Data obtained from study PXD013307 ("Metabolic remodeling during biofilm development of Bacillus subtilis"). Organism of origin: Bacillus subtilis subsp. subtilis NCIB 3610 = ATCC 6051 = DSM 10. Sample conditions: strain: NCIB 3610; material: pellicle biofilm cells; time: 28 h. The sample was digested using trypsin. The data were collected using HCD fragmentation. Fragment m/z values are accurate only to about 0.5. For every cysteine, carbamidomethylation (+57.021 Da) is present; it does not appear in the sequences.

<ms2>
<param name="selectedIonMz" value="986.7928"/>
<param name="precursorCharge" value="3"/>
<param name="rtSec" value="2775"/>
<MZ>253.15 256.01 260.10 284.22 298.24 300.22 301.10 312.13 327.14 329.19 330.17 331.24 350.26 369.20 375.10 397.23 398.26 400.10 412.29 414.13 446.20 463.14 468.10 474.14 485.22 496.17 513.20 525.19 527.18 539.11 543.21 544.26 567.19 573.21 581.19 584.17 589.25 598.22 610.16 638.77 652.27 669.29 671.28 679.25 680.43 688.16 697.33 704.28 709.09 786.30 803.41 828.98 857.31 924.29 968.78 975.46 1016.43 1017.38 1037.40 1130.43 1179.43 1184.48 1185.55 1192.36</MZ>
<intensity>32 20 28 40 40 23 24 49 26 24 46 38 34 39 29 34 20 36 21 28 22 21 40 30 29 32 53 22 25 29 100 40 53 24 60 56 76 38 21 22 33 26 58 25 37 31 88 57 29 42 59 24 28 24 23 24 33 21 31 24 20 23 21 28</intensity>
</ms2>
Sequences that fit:
1. LSEMNPDHIFVQFSDDEN[-17.0265]ADKPDALK [tentative]
2. LSEMNPDHIFVQ[-17.0265]FSDDENADKPDALK [doubtful]
Assignments under the best match: 260.10: y2; 330.17: b3; 446.20: y4; 463.14: b8(2+); 525.19: y5-H2O; 543.21: y5; 544.26: y5 iso1; 671.28: y6; 679.25: y18(3+); 786.30: y7; 857.31: y8; 924.29: b8; 1037.40: b9; 1184.48: b10; 1185.55: b10 iso1; 1192.36: y21(2+)